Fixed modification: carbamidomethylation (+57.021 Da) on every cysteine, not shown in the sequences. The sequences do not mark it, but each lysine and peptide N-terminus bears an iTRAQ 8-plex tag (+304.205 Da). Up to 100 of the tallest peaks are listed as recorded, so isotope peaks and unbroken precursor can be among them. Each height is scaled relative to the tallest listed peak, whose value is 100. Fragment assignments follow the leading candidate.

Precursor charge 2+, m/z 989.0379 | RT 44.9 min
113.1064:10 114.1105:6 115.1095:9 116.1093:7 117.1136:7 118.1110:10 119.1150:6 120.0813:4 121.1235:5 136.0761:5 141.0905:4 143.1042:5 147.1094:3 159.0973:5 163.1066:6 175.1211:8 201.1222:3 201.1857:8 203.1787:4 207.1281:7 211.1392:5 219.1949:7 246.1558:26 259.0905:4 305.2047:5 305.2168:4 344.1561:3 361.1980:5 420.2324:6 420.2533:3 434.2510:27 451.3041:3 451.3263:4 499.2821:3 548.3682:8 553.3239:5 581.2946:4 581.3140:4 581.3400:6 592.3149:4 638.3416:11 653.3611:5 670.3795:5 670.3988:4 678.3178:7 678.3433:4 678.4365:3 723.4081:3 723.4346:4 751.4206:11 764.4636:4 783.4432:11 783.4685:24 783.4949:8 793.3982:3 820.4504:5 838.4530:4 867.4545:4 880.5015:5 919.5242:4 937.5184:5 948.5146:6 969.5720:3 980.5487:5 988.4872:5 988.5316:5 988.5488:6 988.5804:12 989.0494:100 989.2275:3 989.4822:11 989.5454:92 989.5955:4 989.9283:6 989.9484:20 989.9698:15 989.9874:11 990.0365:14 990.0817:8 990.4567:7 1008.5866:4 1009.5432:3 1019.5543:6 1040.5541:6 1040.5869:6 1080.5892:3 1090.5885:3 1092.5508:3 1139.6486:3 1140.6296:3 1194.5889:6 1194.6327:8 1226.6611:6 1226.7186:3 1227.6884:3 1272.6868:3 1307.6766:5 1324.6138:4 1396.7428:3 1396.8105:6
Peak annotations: y1 +R at 175.12 | y2 +A at 246.16 | y6 at 670.38 | y7 +L at 783.47 | y10 +AAD at 1040.59 | y11 +V at 1139.65 | y12 +S at 1226.66 | y14 +GI at 1396.74 | b1 +E at 434.25 | b2 +F at 581.31 | b3 +G at 638.34 | b4 +I at 751.42 | b5 +S at 838.45 | b6 +V at 937.52 | b7 +A at 1008.59 | b9 +AD at 1194.63 | y3-NH3 at 344.16 | y6-NH3 at 653.36 | y8-H2O at 880.50 | b5-H2O at 820.45 | b6-H2O at 919.52 | a2 at 553.32 | prec-NH3(2+) at 980.55 | prec(2+) at 989.05 | reporter at 113.11 | reporter at 114.11 | reporter at 115.11 | reporter at 116.11 | reporter at 117.11 | reporter at 118.11 | reporter at 119.12 | prec(2+)+i at 989.55
Ranking: {"EFGISVAADLPLVDAR": "very strong, 99%"}
Modified residues: only the fixed ones
Mass error: -13.8 ppm
Backbone bonds with an ion: 11 of 15
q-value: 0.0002
Measured neutral mass: 1976.061 Da
Order taken from the database: A8-D9, P11-D14

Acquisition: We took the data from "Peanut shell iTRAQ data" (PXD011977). The specimen is from Arachis hypogaea. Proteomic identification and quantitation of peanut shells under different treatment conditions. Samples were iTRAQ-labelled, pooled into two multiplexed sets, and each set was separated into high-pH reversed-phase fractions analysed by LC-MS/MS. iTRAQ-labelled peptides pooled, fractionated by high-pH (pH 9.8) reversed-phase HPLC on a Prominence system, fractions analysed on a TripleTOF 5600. Sample conditions: run type: fraction series; material: shell; extract: high-pH reversed-phase peptide fraction; itraq channels: mixed treatment conditions. Digested with trypsin. Analysis was carried out on TripleTOF 5600.